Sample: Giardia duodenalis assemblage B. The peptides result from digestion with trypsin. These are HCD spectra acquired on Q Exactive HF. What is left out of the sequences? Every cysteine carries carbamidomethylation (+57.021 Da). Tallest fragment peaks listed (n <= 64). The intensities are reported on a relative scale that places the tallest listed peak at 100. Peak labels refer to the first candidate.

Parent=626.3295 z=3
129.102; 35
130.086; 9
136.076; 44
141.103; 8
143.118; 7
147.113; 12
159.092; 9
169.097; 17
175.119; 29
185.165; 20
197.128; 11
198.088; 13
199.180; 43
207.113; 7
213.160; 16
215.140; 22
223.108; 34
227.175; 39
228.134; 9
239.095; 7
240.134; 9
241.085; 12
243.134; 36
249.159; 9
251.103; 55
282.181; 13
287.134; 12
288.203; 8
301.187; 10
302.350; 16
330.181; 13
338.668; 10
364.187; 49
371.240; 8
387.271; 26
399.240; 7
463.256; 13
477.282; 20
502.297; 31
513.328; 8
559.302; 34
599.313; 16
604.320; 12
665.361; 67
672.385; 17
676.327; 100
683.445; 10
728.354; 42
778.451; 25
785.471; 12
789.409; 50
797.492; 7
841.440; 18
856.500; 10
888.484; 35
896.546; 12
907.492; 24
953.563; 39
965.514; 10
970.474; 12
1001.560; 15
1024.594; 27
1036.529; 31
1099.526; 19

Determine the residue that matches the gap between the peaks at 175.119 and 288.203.
gap=113.084; residue=leucine or isoleucine (L/I); residue mass=113.084

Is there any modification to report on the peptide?
No modifications to list.

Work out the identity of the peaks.
y(1) +R 175.119; y(2) +L 288.203; y(3) +V 387.271; y(4) +D 502.297; y(5) +Y 665.361; y(6) +I 778.451; y(7) +E 907.492; y(8) +E 1036.529; b(6) 599.313; b(7) +E 728.354; b(8) +L 841.440; b(9) +E 970.474; b(10) +E 1099.526; internal SAQ 287.134; Imm-Y 136.076

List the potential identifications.
KPSSAQELEEIYDVLR (very strong)